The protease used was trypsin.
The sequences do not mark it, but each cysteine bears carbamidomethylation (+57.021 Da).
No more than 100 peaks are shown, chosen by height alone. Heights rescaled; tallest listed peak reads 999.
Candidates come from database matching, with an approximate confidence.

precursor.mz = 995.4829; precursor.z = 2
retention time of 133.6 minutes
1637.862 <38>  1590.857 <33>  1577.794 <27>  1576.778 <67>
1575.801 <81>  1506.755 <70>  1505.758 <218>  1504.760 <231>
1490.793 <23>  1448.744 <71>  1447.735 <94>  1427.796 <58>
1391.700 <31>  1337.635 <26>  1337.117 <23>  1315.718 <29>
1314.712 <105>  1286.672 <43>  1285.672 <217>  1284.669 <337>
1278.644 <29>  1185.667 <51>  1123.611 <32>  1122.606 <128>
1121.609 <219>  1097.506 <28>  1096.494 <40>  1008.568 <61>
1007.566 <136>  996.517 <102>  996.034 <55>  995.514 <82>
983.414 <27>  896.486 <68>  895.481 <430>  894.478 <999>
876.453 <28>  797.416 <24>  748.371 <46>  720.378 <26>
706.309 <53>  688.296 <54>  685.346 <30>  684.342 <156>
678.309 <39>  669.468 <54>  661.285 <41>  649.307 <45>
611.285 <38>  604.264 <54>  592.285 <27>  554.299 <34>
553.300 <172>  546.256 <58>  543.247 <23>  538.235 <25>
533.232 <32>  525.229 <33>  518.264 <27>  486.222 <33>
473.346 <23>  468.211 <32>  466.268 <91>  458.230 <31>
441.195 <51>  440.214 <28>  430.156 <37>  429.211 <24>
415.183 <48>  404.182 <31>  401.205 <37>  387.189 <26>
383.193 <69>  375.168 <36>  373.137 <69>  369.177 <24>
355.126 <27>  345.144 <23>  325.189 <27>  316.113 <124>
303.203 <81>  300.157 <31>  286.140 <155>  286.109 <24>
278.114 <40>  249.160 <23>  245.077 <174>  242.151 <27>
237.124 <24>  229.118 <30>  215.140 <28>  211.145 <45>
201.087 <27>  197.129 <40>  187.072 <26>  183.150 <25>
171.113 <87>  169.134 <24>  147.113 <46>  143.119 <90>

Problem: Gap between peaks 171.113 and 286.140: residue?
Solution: Measured gap 115.027 versus residue mass 115.027: a match to aspartate (D).

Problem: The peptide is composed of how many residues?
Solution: 18 residues.

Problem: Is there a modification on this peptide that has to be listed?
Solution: No, nothing to report.

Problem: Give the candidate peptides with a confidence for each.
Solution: {"GLDEAGYYNIPIMSYGVK": 0.99}

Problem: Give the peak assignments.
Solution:
894.478,y8
895.481,y8 M+1
1284.669,y11
1504.760,y13
1121.609,y10
1505.758,y13 M+1
1285.672,y11 M+1
245.077,internal DE
553.300,y5
684.342,y6
286.140,b3
1007.566,y9
1122.606,y10 M+1
316.113,internal DEA
1447.735,y12
466.268,y4
143.119,a2
171.113,b2
303.203,y3
1575.801,y14
1448.744,y12 M+1
1506.755,y13 M+2
373.137,internal DEAG
896.486,y8 M+2
1008.568,y9 M+1
688.296,b7-H2O
706.309,b7
415.183,b4
147.113,y1
649.307,internal PIMSYG
211.145,internal IP
1286.672,y11 M+2
1096.494,b10
278.114,internal YN
678.309,a7
554.299,y5 M+1
525.229,b6-H2O
486.222,b5
468.211,b5-H2O
1123.611,y10 M+2
458.230,a5
685.346,y6 M+1
229.118,internal LD
1097.506,b10 M+1
592.285,internal PIMSY
983.414,b9
325.189,internal NIP
201.087,internal EA
387.189,a4
183.150,internal IP-CO
797.416,y7
543.247,b6

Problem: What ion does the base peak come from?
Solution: The peak at m/z 894.478 is the ion y8, which here means the last 8 residues (PIMSYGVK), charge 1+.

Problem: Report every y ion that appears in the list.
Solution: y1, y3, y4, y5, y6, y7, y8, y9, y10, y11, y12, y13 and y14.

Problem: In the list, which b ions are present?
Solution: b2, b3, b4, b5, b6, b7, b9 and b10.

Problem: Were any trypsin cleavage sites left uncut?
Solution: No missed cleavages.